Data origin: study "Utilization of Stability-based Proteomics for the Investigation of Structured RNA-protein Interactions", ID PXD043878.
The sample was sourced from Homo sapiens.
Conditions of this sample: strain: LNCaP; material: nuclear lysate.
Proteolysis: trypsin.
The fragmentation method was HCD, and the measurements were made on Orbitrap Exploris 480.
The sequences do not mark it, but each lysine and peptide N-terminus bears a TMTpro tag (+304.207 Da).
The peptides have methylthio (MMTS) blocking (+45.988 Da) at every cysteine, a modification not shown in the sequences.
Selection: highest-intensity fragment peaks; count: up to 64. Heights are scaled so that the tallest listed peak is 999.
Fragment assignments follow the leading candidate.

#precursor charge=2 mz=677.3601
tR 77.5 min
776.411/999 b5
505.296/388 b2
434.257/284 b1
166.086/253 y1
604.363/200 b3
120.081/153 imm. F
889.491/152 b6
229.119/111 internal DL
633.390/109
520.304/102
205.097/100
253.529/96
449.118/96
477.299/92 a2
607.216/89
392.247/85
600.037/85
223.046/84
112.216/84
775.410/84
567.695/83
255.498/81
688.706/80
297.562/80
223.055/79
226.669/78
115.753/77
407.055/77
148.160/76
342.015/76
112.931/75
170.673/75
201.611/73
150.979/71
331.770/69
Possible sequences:
  EAVGDLLDAF 99%
Molecular formula: C55[13C]7H97N11[15N]2O20 | Calculated mass: 1352.7148 Da | Explained intensity: 55% | From protein: Eukaryotic translation initiation factor 4 gamma 1 (EIF4G1, Q04637) | Taxon: Homo sapiens | Measured neutral mass: 1352.706 Da | Order taken from the database: G4-D5, L7-A9